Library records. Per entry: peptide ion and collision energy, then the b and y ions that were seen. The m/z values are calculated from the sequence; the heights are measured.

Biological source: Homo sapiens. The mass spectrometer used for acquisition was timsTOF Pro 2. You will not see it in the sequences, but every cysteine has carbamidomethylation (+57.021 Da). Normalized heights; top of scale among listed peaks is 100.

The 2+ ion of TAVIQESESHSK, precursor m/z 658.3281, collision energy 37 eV
272.1605	75	b3+
371.2037	68	y3+
385.2445	70	b4+
458.2358	9	y4+
513.3031	57	b5+
587.2784	51	y5+
642.3457	61	b6+
674.3104	63	y6+
729.3777	62	b7+
803.3530	100	y7+
931.4116	51	y8+
1044.4956	45	y9+
1082.5112	50	b10+
1143.5641	48	y10+
1214.6012	53	y11+

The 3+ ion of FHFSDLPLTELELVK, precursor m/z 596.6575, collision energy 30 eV
246.1812	19	y2+
285.1346	22	b2+
374.1767	14	b6++
416.2448	26	y7++
422.7030	26	b7++
432.2030	13	b3+
488.3079	15	y4+
521.3132	39	y9++
529.7689	3	b9++
601.3920	18	y5+
634.2620	17	b5+
650.8323	9	b11++
715.3535	24	b12++
730.4345	22	y6+
747.3461	100	b6+
831.4822	22	y7+
844.3988	20	b7+
944.5663	34	y8+
957.4828	13	b8+
1041.6190	5	y9+
1058.5305	12	b9+
1154.7031	12	y10+
1187.5731	10	b10+

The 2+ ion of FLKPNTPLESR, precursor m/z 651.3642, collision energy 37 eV
601.3304	45	y5+
701.3981	46	b6+
702.3781	59	y6+
816.4210	48	y7+
913.4738	100	y8+
1040.5775	46	b9+
1041.5687	39	y9+

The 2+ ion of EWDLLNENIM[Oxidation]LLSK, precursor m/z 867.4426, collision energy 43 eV
347.2289	85	y3+
431.1561	98	b3+
460.3130	77	y4+
607.3484	76	y5+
657.3243	72	b5+
720.4324	94	y6+
834.4753	100	y7+
900.4098	64	b7+
963.5179	91	y8+
1077.5609	51	y9+
1190.6449	77	y10+

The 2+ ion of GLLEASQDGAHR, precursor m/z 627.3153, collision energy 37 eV
284.1969	52	b3+
312.1779	59	y2+
383.2150	100	y3+
413.2395	52	b4+
440.2365	38	y4+
555.2634	80	y5+
683.3220	34	y6+
770.3540	75	y7+
841.3911	51	y8+
871.4156	55	b9+
970.4337	75	y9+
1083.5178	31	y10+

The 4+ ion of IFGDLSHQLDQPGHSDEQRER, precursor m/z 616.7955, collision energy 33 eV
261.1598	37	b2+
318.1812	100	b3+
359.1855	86	y5++
433.2082	54	b4+
557.2552	74	y9++
605.7816	49	y10++
669.8109	52	y11++
676.3357	15	b12++
717.3638	23	y5+
727.3243	98	y12++
783.8664	52	y13++
847.8957	43	y14++
916.4252	71	y15++
919.4228	56	y7+
938.9266	48	b17++
959.9412	46	y16++
1016.4832	43	y17++
1113.5032	60	y9+
1126.5527	16	b10+
1254.6113	25	b11+

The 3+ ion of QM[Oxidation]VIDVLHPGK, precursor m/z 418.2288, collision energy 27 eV
301.1870	85	y3+
383.2163	91	y7++
438.2459	100	y4+
439.7584	58	y8++
489.2926	59	y9++
551.3300	68	y5+
603.2807	57	b5+
650.3984	63	y6+
702.3491	50	b6+
765.4254	95	y7+
878.5094	67	y8+